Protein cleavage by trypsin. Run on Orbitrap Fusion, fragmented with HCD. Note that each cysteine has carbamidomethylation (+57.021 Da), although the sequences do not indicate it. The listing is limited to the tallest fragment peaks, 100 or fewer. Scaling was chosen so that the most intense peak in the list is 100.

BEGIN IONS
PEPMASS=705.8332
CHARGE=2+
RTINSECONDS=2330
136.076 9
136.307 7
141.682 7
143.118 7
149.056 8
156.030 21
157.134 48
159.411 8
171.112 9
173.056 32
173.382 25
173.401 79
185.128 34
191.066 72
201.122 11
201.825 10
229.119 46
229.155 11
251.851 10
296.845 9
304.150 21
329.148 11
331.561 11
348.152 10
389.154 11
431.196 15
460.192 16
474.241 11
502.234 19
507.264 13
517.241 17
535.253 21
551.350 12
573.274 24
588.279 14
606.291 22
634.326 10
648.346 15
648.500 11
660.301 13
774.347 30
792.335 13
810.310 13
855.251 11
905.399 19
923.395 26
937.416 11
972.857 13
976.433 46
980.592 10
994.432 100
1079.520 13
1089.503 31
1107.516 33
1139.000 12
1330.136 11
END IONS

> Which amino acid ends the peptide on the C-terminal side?
Glycine, symbol G.

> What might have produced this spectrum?
AIMDAASGGYGLIDG (high)

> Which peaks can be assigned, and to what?
136.08 is immonium Y, 143.12 is internal GL-CO, 157.13 is a2, 171.11 is internal GL, 173.06 is y2-H2O, 185.13 is b2, 191.07 is y2, 201.12 is internal ID-CO, 229.12 is internal ID, 304.15 is y3, 431.20 is b4, 474.24 is a5, 502.23 is b5, 573.27 is b6, 660.30 is b7, 774.35 is b9, 937.42 is b10, 976.43 is b11-H2O, 994.43 is b11, 1079.52 is a12, 1089.50 is b12-H2O, 1107.52 is b12

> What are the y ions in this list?
y2 and y3.

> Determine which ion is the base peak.
Assignment for m/z 994.432: b11, i.e. the first 11 residues (AIMDAASGGYG), charge 1+.

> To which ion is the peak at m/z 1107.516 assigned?
For m/z 1107.516, the assignment is b12: the first 12 residues (AIMDAASGGYGL), charge 1+.